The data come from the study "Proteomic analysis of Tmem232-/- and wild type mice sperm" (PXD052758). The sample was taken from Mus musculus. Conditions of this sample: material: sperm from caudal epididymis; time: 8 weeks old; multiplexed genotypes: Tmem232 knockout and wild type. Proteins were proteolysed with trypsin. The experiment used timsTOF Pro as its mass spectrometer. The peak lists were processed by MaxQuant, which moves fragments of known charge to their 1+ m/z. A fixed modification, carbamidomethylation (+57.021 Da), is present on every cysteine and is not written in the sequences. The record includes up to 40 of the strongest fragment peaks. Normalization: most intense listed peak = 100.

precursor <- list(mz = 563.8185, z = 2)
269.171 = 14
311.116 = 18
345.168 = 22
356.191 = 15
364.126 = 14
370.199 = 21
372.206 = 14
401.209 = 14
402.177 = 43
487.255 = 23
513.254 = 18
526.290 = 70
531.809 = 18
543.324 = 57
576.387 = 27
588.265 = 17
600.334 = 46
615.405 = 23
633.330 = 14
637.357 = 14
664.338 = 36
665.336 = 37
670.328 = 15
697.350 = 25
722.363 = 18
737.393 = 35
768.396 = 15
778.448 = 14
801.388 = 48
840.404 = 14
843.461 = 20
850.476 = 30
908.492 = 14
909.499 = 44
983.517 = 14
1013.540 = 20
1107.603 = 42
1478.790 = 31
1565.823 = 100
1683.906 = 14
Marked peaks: [(664.338, "y(6)"), (801.388, "y(7)"), (1013.540, "y(9)"), (576.387, "b(5)"), (909.499, "b(8)"), (487.255, "y(5)-CH4SO"), (600.334, "y(6)-CH4SO"), (737.393, "y(7)-CH4SO"), (850.476, "y(8)-CH4SO")]
Rank 1: IVIHLEM(+15.99)GAK, secure
PTMs: oxidation on M7
Molecular formula: C50H87N13O14S
Theoretical neutral mass: 1125.6216 Da
Precursor mass error: +0.7 ppm
Matched intensity: 29%
Bond coverage: 5 of 9
Protein match: Carboxypeptidase Q (Cpq, Q9WVJ3)